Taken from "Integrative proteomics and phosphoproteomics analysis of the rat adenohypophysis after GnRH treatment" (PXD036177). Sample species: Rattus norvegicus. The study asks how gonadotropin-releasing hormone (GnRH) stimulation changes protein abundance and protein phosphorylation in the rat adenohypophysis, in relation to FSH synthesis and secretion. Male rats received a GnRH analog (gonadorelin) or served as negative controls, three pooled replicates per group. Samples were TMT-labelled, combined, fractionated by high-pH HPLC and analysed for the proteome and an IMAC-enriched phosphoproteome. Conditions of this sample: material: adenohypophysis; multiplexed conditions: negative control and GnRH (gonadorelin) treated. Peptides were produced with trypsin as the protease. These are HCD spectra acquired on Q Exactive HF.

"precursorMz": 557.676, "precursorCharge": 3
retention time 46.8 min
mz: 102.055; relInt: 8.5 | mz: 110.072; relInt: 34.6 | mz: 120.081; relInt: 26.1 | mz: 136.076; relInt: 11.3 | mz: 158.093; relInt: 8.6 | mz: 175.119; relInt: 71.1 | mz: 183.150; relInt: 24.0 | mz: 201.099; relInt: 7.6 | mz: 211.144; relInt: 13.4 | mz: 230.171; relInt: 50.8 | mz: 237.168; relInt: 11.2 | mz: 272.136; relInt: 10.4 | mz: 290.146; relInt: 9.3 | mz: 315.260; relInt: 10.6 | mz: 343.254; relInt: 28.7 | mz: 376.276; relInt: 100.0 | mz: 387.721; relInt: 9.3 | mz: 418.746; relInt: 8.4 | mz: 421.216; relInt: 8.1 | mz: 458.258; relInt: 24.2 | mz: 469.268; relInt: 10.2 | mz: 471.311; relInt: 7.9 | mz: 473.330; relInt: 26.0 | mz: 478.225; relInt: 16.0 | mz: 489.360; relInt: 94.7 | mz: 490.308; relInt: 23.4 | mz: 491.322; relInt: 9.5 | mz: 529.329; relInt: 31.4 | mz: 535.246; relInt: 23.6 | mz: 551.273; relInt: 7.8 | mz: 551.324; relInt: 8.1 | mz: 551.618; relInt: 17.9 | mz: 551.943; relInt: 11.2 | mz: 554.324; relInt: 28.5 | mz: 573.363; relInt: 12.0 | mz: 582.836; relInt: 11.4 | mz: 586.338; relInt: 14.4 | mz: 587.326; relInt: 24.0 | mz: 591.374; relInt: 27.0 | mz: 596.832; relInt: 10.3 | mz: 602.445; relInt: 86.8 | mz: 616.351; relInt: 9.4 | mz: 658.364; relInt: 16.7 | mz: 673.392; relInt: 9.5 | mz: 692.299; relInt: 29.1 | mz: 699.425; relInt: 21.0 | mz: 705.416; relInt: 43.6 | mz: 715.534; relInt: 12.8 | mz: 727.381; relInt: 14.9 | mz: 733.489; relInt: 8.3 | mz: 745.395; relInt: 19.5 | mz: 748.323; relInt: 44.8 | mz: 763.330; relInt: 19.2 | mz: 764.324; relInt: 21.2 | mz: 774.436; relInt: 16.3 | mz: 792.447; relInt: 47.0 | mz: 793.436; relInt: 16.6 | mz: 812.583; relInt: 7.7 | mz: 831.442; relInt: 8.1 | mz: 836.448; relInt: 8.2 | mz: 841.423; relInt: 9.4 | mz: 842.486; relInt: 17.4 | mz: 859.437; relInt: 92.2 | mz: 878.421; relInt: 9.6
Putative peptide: [TMT6plex]-IEDASNPLLLK[TMT6plex]
Assignment confidence: high, 99%
Close rivals: none
Chemical formula: C70[13C]8H133N15[15N]2O22 | Explained intensity: 40% | Backbone bonds with an ion: 9 of 10 | Source protein: non-specific serine/threonine protein kinase (Mapkapk2, Q80ZF4) | Residues: 361-371 | Protein's organism: Rattus norvegicus
Peak labels:
mz: 102.055; relInt: 8.5; ion: imm(E) | mz: 110.072; relInt: 34.6; ion: none | mz: 120.081; relInt: 26.1; ion: none | mz: 136.076; relInt: 11.3; ion: none | mz: 158.093; relInt: 8.6; ion: none | mz: 175.119; relInt: 71.1; ion: none | mz: 183.150; relInt: 24.0; ion: none | mz: 201.099; relInt: 7.6; ion: none | mz: 211.144; relInt: 13.4; ion: none | mz: 230.171; relInt: 50.8; ion: cleaved tag | mz: 237.168; relInt: 11.2; ion: none | mz: 272.136; relInt: 10.4; ion: none | mz: 290.146; relInt: 9.3; ion: none | mz: 315.260; relInt: 10.6; ion: a1 | mz: 343.254; relInt: 28.7; ion: b1 | mz: 376.276; relInt: 100.0; ion: y1 | mz: 387.721; relInt: 9.3; ion: none | mz: 418.746; relInt: 8.4; ion: none | mz: 421.216; relInt: 8.1; ion: none | mz: 458.258; relInt: 24.2; ion: none | mz: 469.268; relInt: 10.2; ion: none | mz: 471.311; relInt: 7.9; ion: none | mz: 473.330; relInt: 26.0; ion: none | mz: 478.225; relInt: 16.0; ion: none | mz: 489.360; relInt: 94.7; ion: y2 | mz: 490.308; relInt: 23.4; ion: none | mz: 491.322; relInt: 9.5; ion: none | mz: 529.329; relInt: 31.4; ion: none | mz: 535.246; relInt: 23.6; ion: none | mz: 551.273; relInt: 7.8; ion: none | mz: 551.324; relInt: 8.1; ion: none | mz: 551.618; relInt: 17.9; ion: none | mz: 551.943; relInt: 11.2; ion: none | mz: 554.324; relInt: 28.5; ion: none | mz: 573.363; relInt: 12.0; ion: none | mz: 582.836; relInt: 11.4; ion: none | mz: 586.338; relInt: 14.4; ion: none | mz: 587.326; relInt: 24.0; ion: b3 | mz: 591.374; relInt: 27.0; ion: none | mz: 596.832; relInt: 10.3; ion: none | mz: 602.445; relInt: 86.8; ion: y3 | mz: 616.351; relInt: 9.4; ion: none | mz: 658.364; relInt: 16.7; ion: b4 | mz: 673.392; relInt: 9.5; ion: none | mz: 692.299; relInt: 29.1; ion: none | mz: 699.425; relInt: 21.0; ion: none | mz: 705.416; relInt: 43.6; ion: none | mz: 715.534; relInt: 12.8; ion: y4 | mz: 727.381; relInt: 14.9; ion: b5-H2O | mz: 733.489; relInt: 8.3; ion: none | mz: 745.395; relInt: 19.5; ion: b5 | mz: 748.323; relInt: 44.8; ion: none | mz: 763.330; relInt: 19.2; ion: none | mz: 764.324; relInt: 21.2; ion: none | mz: 774.436; relInt: 16.3; ion: none | mz: 792.447; relInt: 47.0; ion: none | mz: 793.436; relInt: 16.6; ion: none | mz: 812.583; relInt: 7.7; ion: y5 | mz: 831.442; relInt: 8.1; ion: a6 | mz: 836.448; relInt: 8.2; ion: none | mz: 841.423; relInt: 9.4; ion: b6-H2O | mz: 842.486; relInt: 17.4; ion: none | mz: 859.437; relInt: 92.2; ion: b6 | mz: 878.421; relInt: 9.6; ion: none